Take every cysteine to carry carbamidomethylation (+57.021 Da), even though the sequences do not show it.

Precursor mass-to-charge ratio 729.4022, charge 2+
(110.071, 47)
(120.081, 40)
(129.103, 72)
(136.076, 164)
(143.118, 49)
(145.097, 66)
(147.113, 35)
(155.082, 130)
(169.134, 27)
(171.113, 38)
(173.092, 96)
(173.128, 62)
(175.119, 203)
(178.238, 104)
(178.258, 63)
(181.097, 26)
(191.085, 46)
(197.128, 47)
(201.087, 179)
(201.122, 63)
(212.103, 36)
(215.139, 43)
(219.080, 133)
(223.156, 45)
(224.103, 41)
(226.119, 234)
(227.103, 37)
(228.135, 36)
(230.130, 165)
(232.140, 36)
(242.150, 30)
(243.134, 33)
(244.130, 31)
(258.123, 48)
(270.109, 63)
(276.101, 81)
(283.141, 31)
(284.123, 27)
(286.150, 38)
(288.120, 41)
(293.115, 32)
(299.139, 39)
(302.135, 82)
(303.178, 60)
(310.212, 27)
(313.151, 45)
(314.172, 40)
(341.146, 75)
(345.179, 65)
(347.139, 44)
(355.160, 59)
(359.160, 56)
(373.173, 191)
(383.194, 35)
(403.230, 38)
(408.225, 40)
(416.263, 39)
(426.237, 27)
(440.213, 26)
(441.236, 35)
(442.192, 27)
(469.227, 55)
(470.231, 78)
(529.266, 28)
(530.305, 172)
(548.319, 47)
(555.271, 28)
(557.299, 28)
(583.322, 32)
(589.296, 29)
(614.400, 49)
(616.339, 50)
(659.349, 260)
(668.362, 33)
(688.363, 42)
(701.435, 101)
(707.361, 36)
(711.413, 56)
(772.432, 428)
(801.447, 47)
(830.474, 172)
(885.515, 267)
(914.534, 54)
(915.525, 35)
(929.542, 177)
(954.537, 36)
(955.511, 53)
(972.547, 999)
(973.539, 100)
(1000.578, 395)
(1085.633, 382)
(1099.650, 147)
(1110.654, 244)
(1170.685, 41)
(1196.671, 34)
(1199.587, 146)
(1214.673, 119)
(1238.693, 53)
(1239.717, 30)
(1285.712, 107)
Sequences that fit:
#1 ATAEISLIENLQR (99%)
Modified residues: none; Formula: C62H108N18O22; Monoisotopic mass: 1456.7886 Da; Precursor mass error: +0.9 ppm; Share of listed intensity explained: 51%; Neutral mass: 1456.790 Da; Stretches of unproven order: A1-T2
Ions assigned:
145.097  a2
155.082  b2-H2O
173.092  b2
173.128  IS-CO internal
175.119  y1
201.087  AE internal
201.122  IS internal
215.139  EI-CO internal
226.119  b3-H2O
228.135  NL internal
242.150  LQ internal
243.134  EI internal
244.130  b3
284.123  TAE-H2O internal
286.150  y2-NH3
302.135  TAE internal
303.178  y2
314.172  AEI internal
345.179  a4
355.160  b4-H2O
373.173  b4
416.263  y3
530.305  y4
659.349  y5
668.362  b7-H2O
772.432  y6
885.515  y7
954.537  y8-H2O
972.547  y8
1085.633  y9
1196.671  y10-H2O
1214.673  y10
1285.712  y11
Likely also present: ESAAVAVESGLIVGR [z=2] - y2 232.140, b3 288.120, b6 529.266, y6 614.400, y7 701.435, y8 830.474, y9 929.542, y10 1000.578, y11 1099.650, y12 1170.685

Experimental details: Species: Moorella thermoacetica ATCC 39073. The sample: strain: ATCC 39073. Proteolysis was carried out with trypsin. The instrument was Orbitrap Fusion Lumos, and the fragmentation method was HCD.